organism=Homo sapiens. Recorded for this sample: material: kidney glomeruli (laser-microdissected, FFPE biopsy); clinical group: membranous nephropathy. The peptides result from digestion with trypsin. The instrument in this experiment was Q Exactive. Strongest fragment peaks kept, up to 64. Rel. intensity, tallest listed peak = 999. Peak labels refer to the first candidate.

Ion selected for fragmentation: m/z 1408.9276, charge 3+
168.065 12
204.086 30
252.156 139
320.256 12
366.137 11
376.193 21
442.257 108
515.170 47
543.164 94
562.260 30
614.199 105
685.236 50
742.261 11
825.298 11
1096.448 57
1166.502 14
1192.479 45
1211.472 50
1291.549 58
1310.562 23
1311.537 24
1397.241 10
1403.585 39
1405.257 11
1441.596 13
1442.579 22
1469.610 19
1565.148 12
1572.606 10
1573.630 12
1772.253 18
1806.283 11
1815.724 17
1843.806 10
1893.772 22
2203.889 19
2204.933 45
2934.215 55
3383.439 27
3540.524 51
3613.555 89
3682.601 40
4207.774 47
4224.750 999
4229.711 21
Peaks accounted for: 376.193 is y4; 562.260 is y6; 1096.448 is y10; 1211.472 is y11; 1310.562 is y12; 1441.596 is y13; 1572.606 is y14; 1815.724 is y16; 2203.889 is y19; 1166.502 is y20 2+; 2934.215 is y25; 3540.524 is y31; 1806.283 is y32 2+; 3682.601 is y33; 543.164 is b4; 614.199 is b5; 685.236 is b6; 742.261 is b7; 1192.479 is b11; 1291.549 is b12; 1893.772 is b17; 1565.148 is b27 2+; 825.298 is b8-H2O; 515.170 is a4; 4224.750 is prec
Sequences that fit:
#1 C(pyrocam)FDHAAGTSYVVGETWEKPYQGWMMVDC(cam)TC(cam)LGEGSGR [doubtful]